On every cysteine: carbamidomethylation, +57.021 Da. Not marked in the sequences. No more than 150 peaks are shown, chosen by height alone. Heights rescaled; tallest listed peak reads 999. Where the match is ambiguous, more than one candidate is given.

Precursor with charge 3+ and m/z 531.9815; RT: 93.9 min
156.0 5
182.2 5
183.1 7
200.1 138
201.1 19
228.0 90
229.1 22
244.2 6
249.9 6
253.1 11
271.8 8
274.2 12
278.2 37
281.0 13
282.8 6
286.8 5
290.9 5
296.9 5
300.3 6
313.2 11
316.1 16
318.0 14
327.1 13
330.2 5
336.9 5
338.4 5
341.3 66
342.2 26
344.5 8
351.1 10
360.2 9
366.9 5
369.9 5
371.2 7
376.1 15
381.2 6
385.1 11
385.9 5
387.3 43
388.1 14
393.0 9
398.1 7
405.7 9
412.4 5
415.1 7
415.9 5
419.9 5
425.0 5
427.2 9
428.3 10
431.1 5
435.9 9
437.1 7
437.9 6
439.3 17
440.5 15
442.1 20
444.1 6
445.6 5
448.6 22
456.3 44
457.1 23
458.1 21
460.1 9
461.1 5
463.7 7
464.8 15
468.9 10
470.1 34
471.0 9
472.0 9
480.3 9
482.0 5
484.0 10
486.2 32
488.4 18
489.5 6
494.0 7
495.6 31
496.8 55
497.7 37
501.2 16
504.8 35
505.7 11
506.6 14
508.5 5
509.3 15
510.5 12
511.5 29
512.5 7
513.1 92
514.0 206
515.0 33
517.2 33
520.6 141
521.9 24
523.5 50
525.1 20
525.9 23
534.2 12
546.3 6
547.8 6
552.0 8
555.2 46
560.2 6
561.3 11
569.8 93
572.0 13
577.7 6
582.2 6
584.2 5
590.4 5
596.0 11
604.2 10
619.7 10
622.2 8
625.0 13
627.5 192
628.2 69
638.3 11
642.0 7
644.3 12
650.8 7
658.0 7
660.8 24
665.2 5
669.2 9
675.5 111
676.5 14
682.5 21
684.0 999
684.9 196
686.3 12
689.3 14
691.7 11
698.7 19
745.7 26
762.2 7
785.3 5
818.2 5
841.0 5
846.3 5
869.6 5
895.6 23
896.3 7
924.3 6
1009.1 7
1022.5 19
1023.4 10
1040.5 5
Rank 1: NILDIIKDNPALVR
Chance of being right: 99%
Mass error: -1.5 ppm
Explained intensity: 49%
Cleavages seen: 7 of 13
Source protein: Uncharacterized protein (PMACD_LOCUS5459, A0A821QV38)
Protein positions: 315-328
Precursor neutral mass: 1592.923 Da
Annotated peaks: [(387.3, "y3 +LVR"), (555.2, "y5 +PA"), (278.2, "y5++"), (457.1, "y8++ +KDN"), (513.1, "y9++ +I"), (569.8, "y10++ +I"), (627.5, "y11++ +D"), (684.0, "y12++ +L"), (228.0, "b2 +NI"), (341.3, "b3 +L"), (456.3, "b4 +D"), (682.5, "b6 +II"), (520.6, "b9++ +KDN"), (511.5, "b9-H2O++"), (200.1, "a2"), (388.1, "y3 isotope")]

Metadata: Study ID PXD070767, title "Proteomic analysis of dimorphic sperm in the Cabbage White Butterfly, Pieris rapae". The material is from Pieris rapae rapae. Protease for the digest: trypsin. Fragmentation by CID; spectra measured on Orbitrap Fusion Lumos. Fragments were measured at unit resolution, so match them within 0.5 m/z.